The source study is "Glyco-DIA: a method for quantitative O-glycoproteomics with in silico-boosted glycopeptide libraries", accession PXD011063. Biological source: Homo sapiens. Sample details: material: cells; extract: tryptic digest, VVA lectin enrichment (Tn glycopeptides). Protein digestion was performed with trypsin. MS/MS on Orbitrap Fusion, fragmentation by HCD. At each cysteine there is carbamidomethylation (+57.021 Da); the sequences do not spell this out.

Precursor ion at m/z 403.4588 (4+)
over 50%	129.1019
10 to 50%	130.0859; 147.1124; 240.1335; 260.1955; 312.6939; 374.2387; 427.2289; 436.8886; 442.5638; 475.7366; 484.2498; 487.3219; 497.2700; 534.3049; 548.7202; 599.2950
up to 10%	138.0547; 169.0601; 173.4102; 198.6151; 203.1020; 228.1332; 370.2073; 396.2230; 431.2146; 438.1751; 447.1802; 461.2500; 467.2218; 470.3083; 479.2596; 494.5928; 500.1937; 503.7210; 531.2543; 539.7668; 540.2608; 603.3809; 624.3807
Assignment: EGVKTENNDHINLK
Chance of being right: 0.99
Precursor error: +0.1 ppm; Intensity explained: 69%; Bonds covered: 11 of 13; Source protein: Small ubiquitin-related modifier 2 (SUMO2, P61956); Precursor neutral mass: 1609.806 Da; Order not shown by the fragments: G2-V3, T5-E6
Identified fragments:
y1-H2O: 129.10
y1-NH3: 130.09
y1: 147.11
b2-H2O: 169.06
b4-H2O²⁺: 198.62
int IN: 228.13
y2: 260.20
y5²⁺: 312.69
y6²⁺: 370.21
y3: 374.24
b4-H2O: 396.22
y7²⁺: 427.23
y11³⁺: 442.56
y8-NH3²⁺: 475.74
y8²⁺: 484.25
y4: 487.32
y13³⁺: 494.59
b5-H2O: 497.27
y9-H2O²⁺: 539.77
y9-NH3²⁺: 540.26
y10²⁺: 599.30
y5: 624.38